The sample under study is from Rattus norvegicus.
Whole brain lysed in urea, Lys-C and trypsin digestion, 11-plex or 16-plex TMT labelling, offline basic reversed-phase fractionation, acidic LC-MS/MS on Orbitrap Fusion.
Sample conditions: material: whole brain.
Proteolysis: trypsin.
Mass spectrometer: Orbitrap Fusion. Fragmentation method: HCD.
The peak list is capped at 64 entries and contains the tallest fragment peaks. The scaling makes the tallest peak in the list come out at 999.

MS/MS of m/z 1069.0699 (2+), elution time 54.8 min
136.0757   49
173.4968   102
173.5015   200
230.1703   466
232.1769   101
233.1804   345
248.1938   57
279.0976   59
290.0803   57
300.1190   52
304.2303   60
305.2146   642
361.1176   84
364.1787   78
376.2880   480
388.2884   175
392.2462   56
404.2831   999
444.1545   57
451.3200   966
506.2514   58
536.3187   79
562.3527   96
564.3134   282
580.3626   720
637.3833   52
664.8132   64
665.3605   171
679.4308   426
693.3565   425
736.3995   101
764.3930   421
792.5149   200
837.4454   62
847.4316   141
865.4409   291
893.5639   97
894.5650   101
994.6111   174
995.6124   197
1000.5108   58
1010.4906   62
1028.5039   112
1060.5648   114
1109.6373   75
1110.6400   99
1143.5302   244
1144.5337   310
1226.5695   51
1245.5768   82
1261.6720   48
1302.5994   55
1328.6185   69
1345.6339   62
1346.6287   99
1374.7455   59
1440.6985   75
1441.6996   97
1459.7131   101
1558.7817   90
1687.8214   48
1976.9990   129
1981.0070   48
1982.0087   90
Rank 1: [+304.2071]-VC[+57.0215]EATYDTTLVEK[+304.2071] 99%
Modified residues: a TMTpro tag on the N-terminus, carbamidomethylation on C2 and a TMTpro tag on K13
Formula: C81[13C]14H155N17[15N]4O31S
Monoisotopic mass: 2136.1270 Da
Matched intensity: 76%
Bond coverage: 12 of 12
Protein match: Protein tyrosine phosphatase type IVA 1 (Ptp4a1, Q78EG7)
Position in protein: 48-60
Species: Rattus norvegicus
Precursor neutral mass: 2136.125 Da
Peaks accounted for:
ion	m/z
y1	451.3200
y2	580.3626
y3	679.4308
y4	792.5149
y5	893.5639
y6	994.6111
y7	1109.6373
b1	404.2831
b2	564.3134
b3	693.3565
b4	764.3930
b5	865.4409
b6	1028.5039
b7	1143.5302
b9	1345.6339
y2-H2O	562.3527
b5-H2O	847.4316
b6-H2O	1010.4906
b8-H2O	1226.5695
b10-H2O	1440.6985
a1	376.2880
a2	536.3187
a3	665.3605
a4	736.3995
a5	837.4454
a6	1000.5108
p-NH3(2+)	1060.5648
internal YD	279.0976
internal C[+57.0215]E	290.0803
internal C[+57.0215]EA	361.1176
imm. Y	136.0757
whole tag	305.2146
y5 isotope	894.5650
y6 isotope	995.6124
y7 isotope	1110.6400
b7 isotope	1144.5337
b9 isotope	1346.6287
b10-H2O isotope	1441.6996